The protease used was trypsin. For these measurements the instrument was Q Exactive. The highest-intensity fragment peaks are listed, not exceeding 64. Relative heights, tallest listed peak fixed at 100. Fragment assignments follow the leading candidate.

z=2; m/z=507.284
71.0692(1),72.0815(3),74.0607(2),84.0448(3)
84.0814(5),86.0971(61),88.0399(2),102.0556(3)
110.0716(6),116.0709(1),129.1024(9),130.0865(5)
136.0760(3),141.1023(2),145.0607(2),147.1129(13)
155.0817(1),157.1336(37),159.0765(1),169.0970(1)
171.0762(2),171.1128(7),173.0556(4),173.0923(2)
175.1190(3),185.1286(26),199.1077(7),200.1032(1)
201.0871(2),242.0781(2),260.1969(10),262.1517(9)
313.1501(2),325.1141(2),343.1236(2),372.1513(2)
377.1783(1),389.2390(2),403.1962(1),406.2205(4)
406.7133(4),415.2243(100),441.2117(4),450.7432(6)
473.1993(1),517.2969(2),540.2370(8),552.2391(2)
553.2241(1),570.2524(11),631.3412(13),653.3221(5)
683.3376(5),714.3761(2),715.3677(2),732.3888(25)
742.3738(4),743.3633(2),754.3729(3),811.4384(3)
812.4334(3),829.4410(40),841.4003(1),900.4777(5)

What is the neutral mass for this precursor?
A neutral mass of 1012.553 Da follows from (m/z − 1.00728) × 2.

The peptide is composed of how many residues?
Residues: 9.

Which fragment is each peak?
74.0607 (Imm-T), 84.0448 (Imm-E-H2O), 84.0814 (Imm-K-NH3), 86.0971 (Imm-L/I), 102.0556 (Imm-E), 129.1024 (y1-H2O), 130.0865 (y1-NH3), 141.1023 (int. AP-CO), 147.1129 (y1), 157.1336 (a2), 169.0970 (int. AP), 171.1128 (int. PT-CO), 185.1286 (b2), 199.1077 (int. PT), 260.1969 (y2), 313.1501 (int. PTN), 372.1513 (int. NQE), 389.2390 (y3), 406.2205 (y7-H2O++), 406.7133 (y7-NH3++), 415.2243 (y7++), 441.2117 (int. PTNQ), 450.7432 (y8++), 473.1993 (int. TNQE), 517.2969 (y4), 570.2524 (int. PTNQE), 631.3412 (y5), 683.3376 (int. PTNQEL), 714.3761 (y6-H2O), 715.3677 (y6-NH3), 732.3888 (y6), 754.3729 (b7), 811.4384 (y7-H2O), 829.4410 (y7), 900.4777 (y8)

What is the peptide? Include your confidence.
1. IAPTNQELK: almost certain, 99%

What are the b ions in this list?
b2 and b7.

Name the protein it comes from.
SulP family inorganic anion transporter (F7D13_11980, A0ABX6EJX2, Methylocystis rosea), residues 294 to 302 (shared; other genes: 1).